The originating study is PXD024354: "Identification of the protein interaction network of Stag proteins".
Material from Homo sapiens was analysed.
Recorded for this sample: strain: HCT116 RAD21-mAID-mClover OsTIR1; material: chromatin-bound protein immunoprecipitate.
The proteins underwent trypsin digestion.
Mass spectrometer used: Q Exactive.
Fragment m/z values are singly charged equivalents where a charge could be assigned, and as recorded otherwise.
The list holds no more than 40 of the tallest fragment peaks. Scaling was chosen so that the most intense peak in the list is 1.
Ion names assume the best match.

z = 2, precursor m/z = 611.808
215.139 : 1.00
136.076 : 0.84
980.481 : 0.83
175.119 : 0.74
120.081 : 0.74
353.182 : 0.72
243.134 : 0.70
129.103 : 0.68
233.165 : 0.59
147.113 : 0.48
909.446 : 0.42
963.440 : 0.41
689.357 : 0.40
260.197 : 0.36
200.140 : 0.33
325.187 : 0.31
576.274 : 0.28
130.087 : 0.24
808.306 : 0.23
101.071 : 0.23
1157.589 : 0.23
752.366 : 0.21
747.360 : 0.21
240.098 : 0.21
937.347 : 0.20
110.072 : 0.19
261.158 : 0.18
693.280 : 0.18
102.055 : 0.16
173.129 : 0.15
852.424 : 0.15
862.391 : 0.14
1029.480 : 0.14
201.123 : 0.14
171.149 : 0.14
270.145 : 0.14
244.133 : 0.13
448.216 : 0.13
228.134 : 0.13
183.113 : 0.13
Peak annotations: {"y1 +R": 175.12, "y4 +TGD": 448.22, "y5 +Q": 576.27, "y6 +I": 689.36, "y7 +Y": 852.42, "y8 +G": 909.45, "y9 +A": 980.48, "b2 +IE": 243.13, "b4-H2O": 353.18, "a2": 215.14, "imm Q": 101.07, "imm E": 102.06, "imm Y": 136.08}
Peptide call: IEAGYIQTGDR, 0.99
PTMs: none
Molecular formula: C52H83N15O19
Calculated mass: 1221.5990 Da
Bond coverage: 7 of 10
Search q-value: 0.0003
Species: Homo sapiens
Neutral mass: 1221.601 Da
Order taken from the database: I1-E2, T8-D10